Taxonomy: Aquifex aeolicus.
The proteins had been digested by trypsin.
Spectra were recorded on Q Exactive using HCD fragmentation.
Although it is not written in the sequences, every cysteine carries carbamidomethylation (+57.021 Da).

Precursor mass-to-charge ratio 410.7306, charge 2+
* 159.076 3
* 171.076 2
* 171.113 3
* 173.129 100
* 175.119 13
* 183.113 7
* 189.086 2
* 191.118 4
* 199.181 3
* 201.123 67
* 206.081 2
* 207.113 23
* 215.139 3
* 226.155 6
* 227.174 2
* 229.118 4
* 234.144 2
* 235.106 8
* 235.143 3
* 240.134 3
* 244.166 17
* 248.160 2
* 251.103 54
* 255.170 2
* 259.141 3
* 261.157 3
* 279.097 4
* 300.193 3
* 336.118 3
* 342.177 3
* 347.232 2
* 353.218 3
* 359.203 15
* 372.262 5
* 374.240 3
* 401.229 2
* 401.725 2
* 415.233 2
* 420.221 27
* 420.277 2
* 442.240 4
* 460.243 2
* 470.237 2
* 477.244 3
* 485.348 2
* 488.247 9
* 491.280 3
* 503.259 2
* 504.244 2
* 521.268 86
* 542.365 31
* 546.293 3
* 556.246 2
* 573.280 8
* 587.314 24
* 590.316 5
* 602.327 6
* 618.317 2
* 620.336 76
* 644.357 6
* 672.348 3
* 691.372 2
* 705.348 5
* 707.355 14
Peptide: SLVTGSTR (confidence 95%)
Modified residues: none | Elemental formula: C33H61N11O13 | Calculated monoisotopic mass: 819.4450 Da | Mass error: +2.0 ppm | Share of listed intensity explained: 56% | Cleavages seen: 4 of 7 | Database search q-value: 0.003 | Source protein: 3-oxoacyl-[acyl-carrier-protein] reductase FabG (fabG, O67610) | Location: 10-17 | Organism: Aquifex aeolicus | Specificity: one end was not made by the enzyme | Stretches of unproven order: S1-L2, G5-T7
Interpreted peaks:
* 159.076 3 "TG internal"
* 171.076 2 "ST-H2O internal"
* 171.113 3 "?"
* 173.129 100 "a2"
* 175.119 13 "y1"
* 183.113 7 "b2-H2O"
* 189.086 2 "ST internal"
* 191.118 4 "?"
* 199.181 3 "?"
* 201.123 67 "b2"
* 206.081 2 "?"
* 207.113 23 "?"
* 215.139 3 "?"
* 226.155 6 "?"
* 227.174 2 "?"
* 229.118 4 "?"
* 234.144 2 "?"
* 235.106 8 "?"
* 235.143 3 "?"
* 240.134 3 "?"
* 244.166 17 "?"
* 248.160 2 "?"
* 251.103 54 "?"
* 255.170 2 "?"
* 259.141 3 "y2-NH3"
* 261.157 3 "?"
* 279.097 4 "?"
* 300.193 3 "b3"
* 336.118 3 "?"
* 342.177 3 "?"
* 347.232 2 "?"
* 353.218 3 "?"
* 359.203 15 "?"
* 372.262 5 "?"
* 374.240 3 "?"
* 401.229 2 "?"
* 401.725 2 "precursor-H2O²⁺"
* 415.233 2 "?"
* 420.221 27 "y4"
* 420.277 2 "?"
* 442.240 4 "?"
* 460.243 2 "?"
* 470.237 2 "?"
* 477.244 3 "?"
* 485.348 2 "?"
* 488.247 9 "?"
* 491.280 3 "?"
* 503.259 2 "y5-H2O"
* 504.244 2 "y5-NH3"
* 521.268 86 "y5"
* 542.365 31 "?"
* 546.293 3 "?"
* 556.246 2 "?"
* 573.280 8 "?"
* 587.314 24 "?"
* 590.316 5 "?"
* 602.327 6 "y6-H2O"
* 618.317 2 "?"
* 620.336 76 "y6"
* 644.357 6 "?"
* 672.348 3 "?"
* 691.372 2 "?"
* 705.348 5 "?"
* 707.355 14 "?"